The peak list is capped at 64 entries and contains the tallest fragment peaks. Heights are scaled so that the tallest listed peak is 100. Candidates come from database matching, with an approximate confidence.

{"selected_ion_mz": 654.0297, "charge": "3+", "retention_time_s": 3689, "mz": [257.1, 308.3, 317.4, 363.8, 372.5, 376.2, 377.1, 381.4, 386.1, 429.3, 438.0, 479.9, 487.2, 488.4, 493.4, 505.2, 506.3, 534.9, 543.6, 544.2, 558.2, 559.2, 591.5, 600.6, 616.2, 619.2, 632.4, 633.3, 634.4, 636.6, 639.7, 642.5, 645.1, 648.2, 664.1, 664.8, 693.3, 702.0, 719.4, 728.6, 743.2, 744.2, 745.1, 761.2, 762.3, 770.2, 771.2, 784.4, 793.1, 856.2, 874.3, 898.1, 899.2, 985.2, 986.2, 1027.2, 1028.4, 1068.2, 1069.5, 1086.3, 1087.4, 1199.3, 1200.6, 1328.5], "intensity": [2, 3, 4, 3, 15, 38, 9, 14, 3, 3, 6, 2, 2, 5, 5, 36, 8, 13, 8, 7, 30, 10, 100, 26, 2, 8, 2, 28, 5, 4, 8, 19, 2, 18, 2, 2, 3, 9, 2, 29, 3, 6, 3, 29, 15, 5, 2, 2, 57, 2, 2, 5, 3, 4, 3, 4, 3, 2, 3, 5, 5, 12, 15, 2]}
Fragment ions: 591.5 b9-H2O++; 793.1 b12++; 376.2 y1; 505.2 y2; 558.2 b3; 728.6 b11++; 761.2 y4; 633.3 y3; 600.6 b9++ or y8-H2O++; 648.2 prec-H2O+++; 762.3 y4 isotope; 1200.6 y8-H2O; 381.4 y4++; 534.9 b8-H2O++; 559.2 b3 isotope; 377.1 y1 isotope; 702.0 y10++; 506.3 y2 isotope; 543.6 b8++; 634.4 y3 isotope; 493.4 b7++; 1069.5 b8-NH3; 743.2 y4-H2O; 616.2 y3-NH3; 874.3 y5
Sequence: (tmt)-NTLPSNETIQQEK(tmt), 99%
Chemical formula: C78[13C]8H144N20[15N]2O29 | Intensity explained: 74% | Protein match: Thymosin beta (Tmsb15b1, A2AF33) | Position in protein: 27-39 | Taxon: Mus musculus | Measured neutral mass: 1959.067 Da | Order taken from the database: N1-L3, P4-E7

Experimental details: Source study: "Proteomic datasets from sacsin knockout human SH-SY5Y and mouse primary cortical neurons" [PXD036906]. organism=Mus musculus. Enzyme used for proteolysis: trypsin. MS2 fragmentation method: CID. MS2 resolution: low (0.5 m/z tolerance).